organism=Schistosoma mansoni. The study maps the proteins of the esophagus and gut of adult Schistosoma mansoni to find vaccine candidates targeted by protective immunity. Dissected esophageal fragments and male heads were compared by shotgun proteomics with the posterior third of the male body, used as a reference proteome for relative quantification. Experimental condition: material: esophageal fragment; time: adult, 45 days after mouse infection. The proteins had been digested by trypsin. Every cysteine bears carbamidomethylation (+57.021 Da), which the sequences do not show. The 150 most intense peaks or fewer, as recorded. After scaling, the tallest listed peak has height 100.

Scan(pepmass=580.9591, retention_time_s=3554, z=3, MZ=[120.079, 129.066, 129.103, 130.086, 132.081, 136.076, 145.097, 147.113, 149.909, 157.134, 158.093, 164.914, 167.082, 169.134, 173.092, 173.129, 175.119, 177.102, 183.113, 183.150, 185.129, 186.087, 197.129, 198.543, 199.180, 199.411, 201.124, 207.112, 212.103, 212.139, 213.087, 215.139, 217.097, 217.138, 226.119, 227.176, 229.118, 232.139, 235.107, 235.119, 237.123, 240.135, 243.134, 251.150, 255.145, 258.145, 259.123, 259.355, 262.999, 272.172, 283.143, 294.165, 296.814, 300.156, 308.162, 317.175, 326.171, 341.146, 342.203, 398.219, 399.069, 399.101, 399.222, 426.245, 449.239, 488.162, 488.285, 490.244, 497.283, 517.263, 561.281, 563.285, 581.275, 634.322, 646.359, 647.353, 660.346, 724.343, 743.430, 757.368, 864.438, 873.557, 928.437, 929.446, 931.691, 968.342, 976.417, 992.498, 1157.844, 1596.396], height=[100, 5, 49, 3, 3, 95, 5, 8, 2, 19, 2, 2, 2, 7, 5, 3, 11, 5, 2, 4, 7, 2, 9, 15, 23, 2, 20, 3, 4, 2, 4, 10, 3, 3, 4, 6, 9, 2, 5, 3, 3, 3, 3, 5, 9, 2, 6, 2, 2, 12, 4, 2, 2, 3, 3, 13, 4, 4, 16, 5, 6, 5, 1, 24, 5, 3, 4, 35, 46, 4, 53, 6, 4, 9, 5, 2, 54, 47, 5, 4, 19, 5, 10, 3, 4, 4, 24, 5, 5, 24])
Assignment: LLDIETQGFYAAM(ox)PR (firm, 99%)
Bond coverage: 8 of 14 | Species: Schistosoma mansoni
Peak identities: immonium F (120.08) | immonium Y (136.08) | y1-NH3 (158.09) | y1 (175.12) | QG internal (186.09) | a2 (199.18) | LD-CO internal (201.12) | YA-CO internal (207.11) | IE-CO internal (215.14) | b2 (227.18) | LD internal (229.12) | YA internal (235.11) | IE internal (243.13) | y2-NH3 (255.15) | y2 (272.17) | b3 (342.20) | y4-CH4SO (426.25) | y4 (490.24) | y5-CH4SO (497.28) | y5 (561.28) | y6-CH4SO (660.35) | y6 (724.34) | y8-CH4SO (864.44) | y8 (928.44) | y8 isotope (929.45) | y9-CH4SO (992.50)